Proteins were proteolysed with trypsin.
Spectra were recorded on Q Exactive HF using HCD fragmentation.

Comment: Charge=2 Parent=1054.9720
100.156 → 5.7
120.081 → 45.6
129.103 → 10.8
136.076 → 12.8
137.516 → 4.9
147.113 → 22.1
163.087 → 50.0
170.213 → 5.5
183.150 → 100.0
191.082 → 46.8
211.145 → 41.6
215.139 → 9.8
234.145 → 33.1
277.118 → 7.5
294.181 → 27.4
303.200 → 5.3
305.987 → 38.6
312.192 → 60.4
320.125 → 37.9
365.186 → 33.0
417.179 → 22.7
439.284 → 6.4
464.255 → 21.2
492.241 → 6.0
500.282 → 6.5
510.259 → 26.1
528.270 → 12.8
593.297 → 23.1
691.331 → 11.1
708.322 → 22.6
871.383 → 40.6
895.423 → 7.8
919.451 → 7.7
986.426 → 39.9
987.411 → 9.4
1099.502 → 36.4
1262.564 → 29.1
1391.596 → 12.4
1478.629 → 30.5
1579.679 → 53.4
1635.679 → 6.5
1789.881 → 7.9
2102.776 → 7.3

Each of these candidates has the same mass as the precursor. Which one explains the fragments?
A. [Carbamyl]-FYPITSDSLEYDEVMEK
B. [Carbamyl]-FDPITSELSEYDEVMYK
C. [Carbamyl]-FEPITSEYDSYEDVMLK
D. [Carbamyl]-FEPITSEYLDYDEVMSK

D, [Carbamyl]-FEPITSEYLDYDEVMSK.

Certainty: good
Fragment assignments:
ion	m/z
PI-CO internal	183.150
PIT internal	312.192
y13	1579.679
a1	163.087
b1	191.082
immonium F	120.081
PI internal	211.145
y7	871.383
y8	986.426
b2	320.125
y9	1099.502
y2	234.145
y3	365.186
y12	1478.629
y10	1262.564
PIT-H2O internal	294.181
y5	593.297
b3	417.179
y6	708.322
y1	147.113
y4	464.255
immonium Y	136.076
PITSE internal	528.270
y11	1391.596
PITSEY internal	691.331
y1-H2O	129.103
IT internal	215.139
y15^2	895.423